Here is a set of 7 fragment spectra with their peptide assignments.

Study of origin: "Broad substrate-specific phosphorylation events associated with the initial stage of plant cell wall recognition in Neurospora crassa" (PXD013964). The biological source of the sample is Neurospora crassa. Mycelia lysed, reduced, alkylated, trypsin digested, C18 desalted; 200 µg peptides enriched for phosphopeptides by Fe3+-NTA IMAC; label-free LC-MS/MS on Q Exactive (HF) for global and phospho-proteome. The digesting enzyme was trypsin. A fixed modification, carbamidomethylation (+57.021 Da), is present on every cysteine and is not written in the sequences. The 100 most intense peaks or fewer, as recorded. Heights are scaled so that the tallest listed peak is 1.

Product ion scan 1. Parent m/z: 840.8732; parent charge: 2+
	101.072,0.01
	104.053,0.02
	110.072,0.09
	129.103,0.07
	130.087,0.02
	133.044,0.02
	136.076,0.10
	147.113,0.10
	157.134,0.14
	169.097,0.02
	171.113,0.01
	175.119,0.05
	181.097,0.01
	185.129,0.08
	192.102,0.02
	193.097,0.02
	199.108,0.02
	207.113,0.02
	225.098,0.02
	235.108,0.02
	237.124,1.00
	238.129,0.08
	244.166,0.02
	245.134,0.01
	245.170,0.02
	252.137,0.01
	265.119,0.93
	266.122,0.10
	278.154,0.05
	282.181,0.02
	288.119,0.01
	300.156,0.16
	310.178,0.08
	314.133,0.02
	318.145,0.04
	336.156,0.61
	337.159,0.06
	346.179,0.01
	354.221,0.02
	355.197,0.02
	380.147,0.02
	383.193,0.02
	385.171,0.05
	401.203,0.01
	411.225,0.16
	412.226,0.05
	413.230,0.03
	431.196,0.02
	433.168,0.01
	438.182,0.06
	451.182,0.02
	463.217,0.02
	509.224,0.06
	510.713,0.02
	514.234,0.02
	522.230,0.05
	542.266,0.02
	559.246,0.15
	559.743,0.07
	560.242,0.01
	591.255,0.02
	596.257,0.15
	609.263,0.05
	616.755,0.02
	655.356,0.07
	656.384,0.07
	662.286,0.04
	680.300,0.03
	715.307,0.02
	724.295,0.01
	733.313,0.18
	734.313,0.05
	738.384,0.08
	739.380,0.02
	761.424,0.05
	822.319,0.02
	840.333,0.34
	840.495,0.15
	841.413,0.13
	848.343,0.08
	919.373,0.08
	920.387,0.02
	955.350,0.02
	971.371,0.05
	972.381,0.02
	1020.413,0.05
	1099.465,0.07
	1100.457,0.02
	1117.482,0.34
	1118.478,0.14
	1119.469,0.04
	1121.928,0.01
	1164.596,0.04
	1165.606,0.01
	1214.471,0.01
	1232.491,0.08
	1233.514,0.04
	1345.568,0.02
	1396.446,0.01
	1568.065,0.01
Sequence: TYAIDPTADHSACMK
Estimated confidence: almost certain, 99%
Share of listed intensity explained: 74% | Bond coverage: 13 of 14 | Protein's organism: Neurospora crassa | Measured neutral mass: 1679.732 Da
Ions assigned: 147.113 y1, 278.154 y2, 438.182 y3, 509.224 y4, 596.257 y5, 733.313 y6, 848.343 y7, 919.373 y8, 1020.413 y9, 510.713 y9^2+, 1117.482 y10, 559.246 y10^2+, 1232.491 y11, 616.755 y11^2+, 1345.568 y12, 265.119 b2, 336.156 b3, 129.103 y1-18, 130.087 y1-17, 715.307 y6-18, 451.182 y8-18^2+, 1099.465 y10-18, 1214.471 y11-18, 318.145 b3-18, 237.124 a2, 157.134 int AI-28, 171.113 int PT-28, 181.097 int PT-18, 185.129 int AI, 199.108 int PT, 207.113 int YA-28, 225.098 int HS, 235.108 int YA, 288.119 int TAD, 300.156 int AID, 314.133 int DPT, 385.171 int DPTA, 463.217 int YAID, 522.230 int PTADH, 609.263 int PTADHS, 104.053 imm M, 110.072 imm H, 133.044 imm C(cam), 136.076 imm Y, 238.129 a2 13C, 266.122 b2 13C, 337.159 b3 13C, 559.743 y10^2+ 13C, 560.242 y10^2+ 13C2, 734.313 y6 13C, 1118.478 y10 13C

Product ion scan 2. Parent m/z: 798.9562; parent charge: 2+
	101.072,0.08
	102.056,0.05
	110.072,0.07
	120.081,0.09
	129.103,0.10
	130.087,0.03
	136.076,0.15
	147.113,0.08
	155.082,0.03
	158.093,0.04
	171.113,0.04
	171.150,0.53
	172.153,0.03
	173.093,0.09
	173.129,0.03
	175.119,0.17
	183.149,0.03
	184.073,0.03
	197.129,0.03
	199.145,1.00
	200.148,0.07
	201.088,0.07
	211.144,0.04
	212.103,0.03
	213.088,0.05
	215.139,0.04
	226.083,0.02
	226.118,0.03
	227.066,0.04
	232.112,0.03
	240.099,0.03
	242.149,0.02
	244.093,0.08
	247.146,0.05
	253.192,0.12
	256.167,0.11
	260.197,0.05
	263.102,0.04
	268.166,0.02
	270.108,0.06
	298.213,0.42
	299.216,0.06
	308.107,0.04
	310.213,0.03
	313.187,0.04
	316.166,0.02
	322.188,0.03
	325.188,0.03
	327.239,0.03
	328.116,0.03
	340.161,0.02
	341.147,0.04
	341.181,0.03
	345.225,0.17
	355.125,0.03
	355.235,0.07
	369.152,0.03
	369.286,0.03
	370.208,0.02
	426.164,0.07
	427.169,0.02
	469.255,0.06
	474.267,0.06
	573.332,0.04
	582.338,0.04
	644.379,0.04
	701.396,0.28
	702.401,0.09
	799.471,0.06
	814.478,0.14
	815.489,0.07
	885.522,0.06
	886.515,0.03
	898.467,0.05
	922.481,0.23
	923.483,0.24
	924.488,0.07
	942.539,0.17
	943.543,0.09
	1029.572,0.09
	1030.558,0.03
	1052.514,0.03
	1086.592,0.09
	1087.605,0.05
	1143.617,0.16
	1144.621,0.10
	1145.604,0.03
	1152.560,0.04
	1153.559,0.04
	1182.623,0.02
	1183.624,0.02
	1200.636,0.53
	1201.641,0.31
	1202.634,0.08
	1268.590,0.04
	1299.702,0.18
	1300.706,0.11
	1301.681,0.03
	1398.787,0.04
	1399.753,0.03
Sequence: VVVVGGGSGALGAVEGLR
Estimated confidence: almost certain, 99%
Share of listed intensity explained: 63% | Bond coverage: 15 of 17 | Protein's organism: Neurospora crassa | Measured neutral mass: 1595.898 Da
Ions assigned: 175.119 y1, 345.225 y3, 474.267 y4, 573.332 y5, 644.379 y6, 701.396 y7, 814.478 y8, 885.522 y9, 942.539 y10, 1029.572 y11, 1086.592 y12, 1143.617 y13, 1200.636 y14, 1299.702 y15, 1398.787 y16, 199.145 b2, 298.213 b3, 158.093 y1-17, 1182.623 y14-18, 171.150 a2, 171.113 int LG, 242.149 int GAL, 256.167 int VVG, 313.187 int VVGG, 355.235 int VVVG, 102.056 imm E, 172.153 a2 13C, 200.148 b2 13C, 299.216 b3 13C, 702.401 y7 13C, 943.543 y10 13C, 1087.605 y12 13C, 1144.621 y13 13C, 1183.624 y14-18 13C, 1201.641 y14 13C, 1202.634 y14 13C2, 1300.706 y15 13C

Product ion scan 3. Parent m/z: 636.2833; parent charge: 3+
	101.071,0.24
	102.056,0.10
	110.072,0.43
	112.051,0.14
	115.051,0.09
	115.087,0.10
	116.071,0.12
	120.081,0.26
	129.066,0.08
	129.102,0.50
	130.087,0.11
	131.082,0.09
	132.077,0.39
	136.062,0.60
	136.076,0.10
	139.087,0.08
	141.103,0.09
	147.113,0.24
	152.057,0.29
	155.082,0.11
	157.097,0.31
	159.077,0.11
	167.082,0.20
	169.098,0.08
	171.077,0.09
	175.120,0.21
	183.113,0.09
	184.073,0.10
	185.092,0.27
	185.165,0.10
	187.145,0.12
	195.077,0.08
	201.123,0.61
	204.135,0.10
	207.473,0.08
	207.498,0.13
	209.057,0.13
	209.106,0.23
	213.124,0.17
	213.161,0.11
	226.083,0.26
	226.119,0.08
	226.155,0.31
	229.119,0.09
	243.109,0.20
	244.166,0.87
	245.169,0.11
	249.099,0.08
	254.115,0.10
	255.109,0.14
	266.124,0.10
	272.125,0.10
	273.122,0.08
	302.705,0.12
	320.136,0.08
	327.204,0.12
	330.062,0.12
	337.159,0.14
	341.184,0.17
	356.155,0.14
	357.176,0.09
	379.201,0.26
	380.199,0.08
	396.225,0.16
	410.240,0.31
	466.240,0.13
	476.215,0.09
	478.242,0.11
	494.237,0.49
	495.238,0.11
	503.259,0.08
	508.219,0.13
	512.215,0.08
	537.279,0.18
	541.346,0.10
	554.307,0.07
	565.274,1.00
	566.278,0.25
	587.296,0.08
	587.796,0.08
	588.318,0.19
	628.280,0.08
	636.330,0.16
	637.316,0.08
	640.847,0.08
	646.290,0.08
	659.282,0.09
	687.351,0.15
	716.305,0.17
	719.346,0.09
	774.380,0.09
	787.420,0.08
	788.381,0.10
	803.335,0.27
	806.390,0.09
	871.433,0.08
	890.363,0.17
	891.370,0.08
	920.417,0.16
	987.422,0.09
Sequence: DIQHAPGSNPSSGFST(ph)PK
Estimated confidence: highly likely, 85%
Could also be: DIQHAPGSNPSSGFS(ph)TPK (less likely, 10%)
Localization is not certain.
Share of listed intensity explained: 46% | Bond coverage: 14 of 17 | Protein's organism: Neurospora crassa | Measured neutral mass: 1905.828 Da
Ions assigned under the best match: 147.113 y1, 244.166 y2, 512.215 y4, 659.282 y5, 716.305 y6, 803.335 y7, 890.363 y8, 987.422 y9, 229.119 b2, 357.176 b3, 494.237 b4, 565.274 b5, 719.346 b7, 806.390 b8, 920.417 b9, 129.102 y1-18, 130.087 y1-17, 226.155 y2-18, 327.204 y3-98, 201.123 a2, 466.240 a4, 537.279 a5, 226.119 int APG, 254.115 int PSS-18, 272.125 int PSS, 356.155 int PGSN, 476.215 int PSSGF, 101.071 imm Q, 110.072 imm H, 120.081 imm F, 245.169 y2 13C, 495.238 b4 13C, 566.278 b5 13C, 891.370 y8 13C

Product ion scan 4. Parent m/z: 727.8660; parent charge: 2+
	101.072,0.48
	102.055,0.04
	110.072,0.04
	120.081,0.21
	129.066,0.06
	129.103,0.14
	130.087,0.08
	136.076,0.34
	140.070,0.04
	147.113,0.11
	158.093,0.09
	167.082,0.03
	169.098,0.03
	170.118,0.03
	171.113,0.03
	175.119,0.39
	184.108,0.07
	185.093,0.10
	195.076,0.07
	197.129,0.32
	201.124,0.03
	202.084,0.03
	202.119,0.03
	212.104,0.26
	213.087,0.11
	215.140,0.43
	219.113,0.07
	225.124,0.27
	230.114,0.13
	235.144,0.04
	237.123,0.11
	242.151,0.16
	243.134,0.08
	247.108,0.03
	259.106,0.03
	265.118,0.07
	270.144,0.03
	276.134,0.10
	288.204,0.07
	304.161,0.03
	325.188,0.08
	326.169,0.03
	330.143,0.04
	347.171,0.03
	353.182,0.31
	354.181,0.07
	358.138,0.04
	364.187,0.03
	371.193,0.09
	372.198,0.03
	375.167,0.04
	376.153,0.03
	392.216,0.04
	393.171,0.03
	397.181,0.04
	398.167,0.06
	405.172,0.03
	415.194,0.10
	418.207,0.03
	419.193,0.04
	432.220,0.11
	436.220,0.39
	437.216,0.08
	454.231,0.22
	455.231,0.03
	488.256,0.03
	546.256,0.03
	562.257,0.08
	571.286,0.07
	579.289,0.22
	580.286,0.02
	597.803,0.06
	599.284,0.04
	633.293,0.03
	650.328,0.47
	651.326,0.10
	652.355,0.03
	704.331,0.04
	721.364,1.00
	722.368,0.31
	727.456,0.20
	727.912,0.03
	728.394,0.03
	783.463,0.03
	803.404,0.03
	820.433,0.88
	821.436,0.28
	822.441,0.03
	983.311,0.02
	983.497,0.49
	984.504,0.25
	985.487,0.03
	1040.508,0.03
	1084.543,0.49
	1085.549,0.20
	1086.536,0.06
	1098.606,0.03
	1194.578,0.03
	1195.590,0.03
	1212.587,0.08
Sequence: ELQTYVAAFQER
Estimated confidence: almost certain, 99%
Share of listed intensity explained: 74% | Bond coverage: 10 of 11 | Protein's organism: Neurospora crassa | Measured neutral mass: 1453.717 Da
Ions assigned: 175.119 y1, 304.161 y2, 432.220 y3, 579.289 y4, 650.328 y5, 721.364 y6, 820.433 y7, 983.497 y8, 1084.543 y9, 243.134 b2, 371.193 b3, 158.093 y1-17, 415.194 y3-17, 562.257 y4-17, 633.293 y5-17, 704.331 y6-17, 803.404 y7-17, 597.803 y10-18^2+, 225.124 b2-18, 353.182 b3-18, 454.231 b4-18, 102.055 a1, 215.140 a2, 171.113 int VA, 202.119 int QT-28, 212.104 int QT-18, 219.113 int AF, 230.114 int QT, 237.123 int TY-28, 242.151 int LQ, 247.108 int TY-18, 265.118 int TY, 276.134 int FQ, 347.171 int AFQ, 364.187 int TYV, 418.207 int AAFQ, 101.072 imm Q, 120.081 imm F, 136.076 imm Y, 372.198 b3 13C, 455.231 b4-18 13C, 651.326 y5 13C, 722.368 y6 13C, 821.436 y7 13C, 822.441 y7 13C2, 984.504 y8 13C, 1085.549 y9 13C

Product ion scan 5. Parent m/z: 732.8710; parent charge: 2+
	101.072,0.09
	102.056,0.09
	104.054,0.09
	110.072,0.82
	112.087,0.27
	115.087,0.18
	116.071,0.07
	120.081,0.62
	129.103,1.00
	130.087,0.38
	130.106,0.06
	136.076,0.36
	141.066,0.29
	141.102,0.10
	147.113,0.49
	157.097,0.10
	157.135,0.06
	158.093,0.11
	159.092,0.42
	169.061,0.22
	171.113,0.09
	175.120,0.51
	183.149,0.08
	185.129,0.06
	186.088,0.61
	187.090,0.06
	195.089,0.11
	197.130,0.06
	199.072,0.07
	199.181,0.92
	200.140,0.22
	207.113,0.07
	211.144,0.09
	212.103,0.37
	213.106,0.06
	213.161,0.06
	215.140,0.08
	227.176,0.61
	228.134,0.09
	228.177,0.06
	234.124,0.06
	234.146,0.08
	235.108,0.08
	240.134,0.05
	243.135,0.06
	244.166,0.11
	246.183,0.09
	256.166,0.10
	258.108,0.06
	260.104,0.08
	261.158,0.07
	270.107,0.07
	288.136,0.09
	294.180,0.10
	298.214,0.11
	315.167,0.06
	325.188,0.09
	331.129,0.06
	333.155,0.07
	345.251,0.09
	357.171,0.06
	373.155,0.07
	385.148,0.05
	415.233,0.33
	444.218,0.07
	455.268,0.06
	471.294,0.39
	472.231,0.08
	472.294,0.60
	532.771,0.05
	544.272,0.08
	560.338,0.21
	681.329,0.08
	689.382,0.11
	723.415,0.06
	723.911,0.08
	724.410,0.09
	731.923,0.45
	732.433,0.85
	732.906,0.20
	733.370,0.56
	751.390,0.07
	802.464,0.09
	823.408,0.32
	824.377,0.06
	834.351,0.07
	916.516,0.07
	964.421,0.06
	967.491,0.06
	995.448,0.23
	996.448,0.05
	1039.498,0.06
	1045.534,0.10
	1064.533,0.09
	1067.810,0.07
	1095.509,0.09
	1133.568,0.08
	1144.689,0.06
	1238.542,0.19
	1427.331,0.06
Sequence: ANFSENLESQVVK
Estimated confidence: almost certain, 99%
Share of listed intensity explained: 26% | Bond coverage: 10 of 12 | Protein's organism: Neurospora crassa | Measured neutral mass: 1463.727 Da
Ions assigned: 147.113 y1, 246.183 y2, 345.251 y3, 560.338 y5, 689.382 y6, 802.464 y7, 916.516 y8, 1045.534 y9, 186.088 b2, 333.155 b3, 129.103 y1-18, 130.087 y1-17, 169.061 b2-17, 158.093 a2, 315.167 int SQV, 101.072 imm Q, 102.056 imm E, 120.081 imm F, 130.106 y1-18 13C, 187.090 b2 13C

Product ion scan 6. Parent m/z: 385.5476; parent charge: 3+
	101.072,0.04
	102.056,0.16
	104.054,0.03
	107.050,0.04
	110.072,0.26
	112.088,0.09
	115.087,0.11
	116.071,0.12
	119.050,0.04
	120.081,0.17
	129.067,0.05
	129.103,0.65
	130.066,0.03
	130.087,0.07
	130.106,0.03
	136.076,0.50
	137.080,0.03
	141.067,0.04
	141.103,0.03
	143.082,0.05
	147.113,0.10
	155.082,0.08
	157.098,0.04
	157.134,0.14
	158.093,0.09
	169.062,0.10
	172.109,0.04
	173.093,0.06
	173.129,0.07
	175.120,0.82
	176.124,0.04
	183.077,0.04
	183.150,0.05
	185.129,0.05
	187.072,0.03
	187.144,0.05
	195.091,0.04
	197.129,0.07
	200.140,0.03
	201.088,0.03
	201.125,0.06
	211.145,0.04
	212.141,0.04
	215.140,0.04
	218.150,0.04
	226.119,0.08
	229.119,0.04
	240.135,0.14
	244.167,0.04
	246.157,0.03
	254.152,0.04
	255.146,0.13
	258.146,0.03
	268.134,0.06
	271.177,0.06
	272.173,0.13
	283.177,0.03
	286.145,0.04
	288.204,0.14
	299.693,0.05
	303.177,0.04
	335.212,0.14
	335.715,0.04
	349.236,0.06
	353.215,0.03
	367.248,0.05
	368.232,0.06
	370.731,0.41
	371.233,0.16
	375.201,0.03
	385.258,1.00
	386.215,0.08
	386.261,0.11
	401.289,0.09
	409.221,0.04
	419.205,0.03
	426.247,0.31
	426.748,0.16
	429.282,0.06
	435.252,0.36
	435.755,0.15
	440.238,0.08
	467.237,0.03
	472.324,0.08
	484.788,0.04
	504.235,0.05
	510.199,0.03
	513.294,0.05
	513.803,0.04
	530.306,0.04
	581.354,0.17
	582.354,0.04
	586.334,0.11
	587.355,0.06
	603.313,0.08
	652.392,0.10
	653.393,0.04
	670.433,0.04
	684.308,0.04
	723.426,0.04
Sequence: EGVEAAGRLPR
Estimated confidence: almost certain, 99%
Share of listed intensity explained: 40% | Bond coverage: 8 of 10 | Protein's organism: Neurospora crassa | Measured neutral mass: 1153.621 Da
Ions assigned: 175.120 y1, 272.173 y2, 299.693 y5^2+, 335.212 y6^2+, 370.731 y7^2+, 435.252 y8^2+, 484.788 y9^2+, 513.294 y10^2+, 187.072 b2, 286.145 b3, 158.093 y1-17, 255.146 y2-17, 367.248 y3-18, 368.232 y3-17, 581.354 y5-17, 652.392 y6-17, 723.426 y7-17, 426.247 y8-18^2+, 169.062 b2-18, 268.134 b3-18, 102.056 a1, 258.146 a3, 112.088 imm R-17, 176.124 y1 13C, 335.715 y6^2+ 13C, 371.233 y7^2+ 13C, 426.748 y8-18^2+ 13C, 435.755 y8^2+ 13C, 582.354 y5-17 13C, 653.393 y6-17 13C

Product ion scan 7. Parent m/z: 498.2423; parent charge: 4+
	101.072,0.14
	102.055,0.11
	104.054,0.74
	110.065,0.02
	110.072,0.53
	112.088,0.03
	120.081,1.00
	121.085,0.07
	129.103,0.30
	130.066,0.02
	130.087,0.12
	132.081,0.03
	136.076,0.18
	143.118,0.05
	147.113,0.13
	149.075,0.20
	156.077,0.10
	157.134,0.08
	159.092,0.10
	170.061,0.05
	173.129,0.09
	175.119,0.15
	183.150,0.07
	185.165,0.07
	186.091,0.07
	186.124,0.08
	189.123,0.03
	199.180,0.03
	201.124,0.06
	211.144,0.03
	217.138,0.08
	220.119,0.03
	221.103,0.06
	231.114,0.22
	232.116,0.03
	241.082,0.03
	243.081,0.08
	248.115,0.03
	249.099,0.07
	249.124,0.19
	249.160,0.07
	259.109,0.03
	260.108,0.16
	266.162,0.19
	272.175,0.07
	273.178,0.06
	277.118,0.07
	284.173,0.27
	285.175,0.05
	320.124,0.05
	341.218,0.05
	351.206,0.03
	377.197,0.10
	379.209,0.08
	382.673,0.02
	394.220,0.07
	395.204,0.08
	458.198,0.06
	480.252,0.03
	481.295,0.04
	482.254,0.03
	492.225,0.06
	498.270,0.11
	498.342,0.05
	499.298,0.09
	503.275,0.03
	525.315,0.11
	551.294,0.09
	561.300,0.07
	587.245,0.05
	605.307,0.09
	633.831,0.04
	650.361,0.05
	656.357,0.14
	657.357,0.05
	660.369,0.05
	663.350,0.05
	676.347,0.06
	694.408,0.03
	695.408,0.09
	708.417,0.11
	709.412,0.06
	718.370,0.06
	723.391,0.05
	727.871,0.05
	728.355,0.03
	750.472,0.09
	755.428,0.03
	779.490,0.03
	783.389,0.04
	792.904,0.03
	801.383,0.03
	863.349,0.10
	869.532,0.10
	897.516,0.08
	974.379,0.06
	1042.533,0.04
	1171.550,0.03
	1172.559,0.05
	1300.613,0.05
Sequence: MQFEEGERDLVMLQHK
Estimated confidence: almost certain, 99%
Share of listed intensity explained: 49% | Bond coverage: 8 of 15 | Protein's organism: Neurospora crassa | Measured neutral mass: 1988.940 Da
Ions assigned: 147.113 y1, 284.173 y2, 525.315 y4, 656.357 y5, 755.428 y6, 663.350 y11^2+, 727.871 y12^2+, 260.108 b2, 129.103 y1-18, 130.087 y1-17, 266.162 y2-18, 394.220 y3-18, 395.204 y3-17, 783.389 y13-18^2+, 243.081 b2-17, 379.209 int LQH, 458.198 int GERD, 101.072 imm Q, 102.055 imm E, 104.054 imm M, 110.072 imm H, 112.088 imm R-17, 120.081 imm F, 121.085 imm F 13C, 285.175 y2 13C, 657.357 y5 13C